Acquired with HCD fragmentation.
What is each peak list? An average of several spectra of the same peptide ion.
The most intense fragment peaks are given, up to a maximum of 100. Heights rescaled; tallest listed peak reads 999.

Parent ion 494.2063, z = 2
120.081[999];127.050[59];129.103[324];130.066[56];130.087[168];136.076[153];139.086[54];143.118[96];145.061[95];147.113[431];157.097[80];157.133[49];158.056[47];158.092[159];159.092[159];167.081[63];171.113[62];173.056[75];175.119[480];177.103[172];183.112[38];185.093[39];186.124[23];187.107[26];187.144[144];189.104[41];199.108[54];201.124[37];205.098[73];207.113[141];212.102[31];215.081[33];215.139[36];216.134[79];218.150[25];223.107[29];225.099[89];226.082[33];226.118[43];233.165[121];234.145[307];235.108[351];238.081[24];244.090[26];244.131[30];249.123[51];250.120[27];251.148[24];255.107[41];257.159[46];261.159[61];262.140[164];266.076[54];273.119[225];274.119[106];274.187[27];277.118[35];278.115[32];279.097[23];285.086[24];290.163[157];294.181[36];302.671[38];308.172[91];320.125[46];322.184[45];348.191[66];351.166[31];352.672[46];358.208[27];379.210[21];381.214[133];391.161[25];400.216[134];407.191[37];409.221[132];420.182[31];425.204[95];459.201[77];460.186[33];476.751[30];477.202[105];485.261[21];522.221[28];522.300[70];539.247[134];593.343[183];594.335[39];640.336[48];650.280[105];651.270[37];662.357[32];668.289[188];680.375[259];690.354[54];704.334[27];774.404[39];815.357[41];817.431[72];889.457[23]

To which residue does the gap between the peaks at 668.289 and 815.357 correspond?
The spacing comes out at 147.068. That corresponds to phenylalanine (F), residue mass 147.068.

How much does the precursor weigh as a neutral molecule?
986.398 Da; that is (m/z − 1.00728) times 2.

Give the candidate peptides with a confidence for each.
DGFENYDK
Probability: 99%
Lower-ranked matches: -

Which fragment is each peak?
ion	m/z
y1	147.113
y2	262.140
y3	425.204
y4	539.247
y5	668.289
y6	815.357
b2	173.056
b3	320.125
y1-H2O	129.103
y1-NH3	130.087
y2-H2O	244.131
y3-H2O	407.191
y4-NH3	522.221
y5-H2O	650.280
a2	145.061
internal FEN	391.161
immonium F	120.081
immonium Y	136.076

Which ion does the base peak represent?
Peak m/z 120.081 -> immonium F: the immonium ion of phenylalanine.